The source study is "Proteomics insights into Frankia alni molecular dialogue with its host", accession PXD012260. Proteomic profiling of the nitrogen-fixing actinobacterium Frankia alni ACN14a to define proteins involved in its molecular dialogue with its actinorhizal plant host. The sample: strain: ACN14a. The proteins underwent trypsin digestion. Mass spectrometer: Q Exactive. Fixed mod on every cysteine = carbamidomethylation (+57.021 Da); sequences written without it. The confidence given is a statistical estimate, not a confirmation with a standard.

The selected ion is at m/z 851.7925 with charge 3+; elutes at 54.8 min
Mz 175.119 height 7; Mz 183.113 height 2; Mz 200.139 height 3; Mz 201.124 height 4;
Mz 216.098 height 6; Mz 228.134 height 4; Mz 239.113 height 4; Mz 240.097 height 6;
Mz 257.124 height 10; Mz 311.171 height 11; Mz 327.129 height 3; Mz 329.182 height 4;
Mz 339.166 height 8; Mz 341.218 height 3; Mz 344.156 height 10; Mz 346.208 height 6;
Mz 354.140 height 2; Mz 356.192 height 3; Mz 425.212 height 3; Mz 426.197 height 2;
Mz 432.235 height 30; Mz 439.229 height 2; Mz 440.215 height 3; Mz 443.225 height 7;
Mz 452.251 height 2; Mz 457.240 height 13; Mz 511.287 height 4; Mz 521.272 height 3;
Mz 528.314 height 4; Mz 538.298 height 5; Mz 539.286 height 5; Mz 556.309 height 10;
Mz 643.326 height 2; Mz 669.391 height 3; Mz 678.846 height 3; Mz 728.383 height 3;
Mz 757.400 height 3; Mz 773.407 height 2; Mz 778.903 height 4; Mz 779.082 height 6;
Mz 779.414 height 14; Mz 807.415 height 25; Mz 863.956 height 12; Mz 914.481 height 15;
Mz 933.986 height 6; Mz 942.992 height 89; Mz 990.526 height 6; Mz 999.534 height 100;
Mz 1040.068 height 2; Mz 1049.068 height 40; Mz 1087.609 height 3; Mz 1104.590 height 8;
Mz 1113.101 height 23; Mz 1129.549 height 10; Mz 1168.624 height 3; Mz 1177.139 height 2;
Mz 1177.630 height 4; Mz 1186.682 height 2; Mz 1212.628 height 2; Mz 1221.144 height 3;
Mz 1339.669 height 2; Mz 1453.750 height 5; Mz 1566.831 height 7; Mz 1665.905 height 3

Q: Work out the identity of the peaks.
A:
mz,ion
175.119,y1+ +R
432.235,y3+ +AW
757.400,y6+ +PID
1129.549,y10+
643.326,y11++ +R
678.846,y12++ +A
728.383,y13++ +V
778.903,y14++ +T
807.415,y15++ +G
863.956,y16++ +L
914.481,y17++ +T
942.992,y18++ +G
999.534,y19++ +L
1049.068,y20++ +V
1113.101,y21++ +Q
201.124,b2+ +LS
329.182,b3+ +Q
457.240,b4+ +Q
556.309,b5+ +V
669.391,b6+ +L
1339.669,y12-NH3+
933.986,y18-H2O++
990.526,y19-H2O++
1040.068,y20-H2O++
1104.590,y21-NH3++
1168.624,y22-NH3++
183.113,b2-H2O+
311.171,b3-H2O+
439.229,b4-H2O+
440.215,b4-NH3+
538.298,b5-H2O+
539.286,b5-NH3+
528.314,a5+
200.139,internal-QV-CO
216.098,internal-SQ
228.134,internal-QV
257.124,internal-QQ
341.218,internal-QVL
344.156,internal-SQQ
356.192,internal-QQV
443.225,internal-SQQV

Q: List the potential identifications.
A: LSQQVLGTLGTVARPSGMPIDAWR (99%)

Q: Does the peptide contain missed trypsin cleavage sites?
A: Missed cleavages: none.

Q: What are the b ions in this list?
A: b2, b3, b4, b5 and b6.

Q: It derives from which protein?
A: Molecular chaperone Hsp18 (Small heat shock protein) (Hsp18, Q0RIJ5), residues 14 to 37.

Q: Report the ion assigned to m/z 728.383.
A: Assignment for m/z 728.383: y13++, i.e. the last 13 residues (VARPSGMPIDAWR), charge 2+.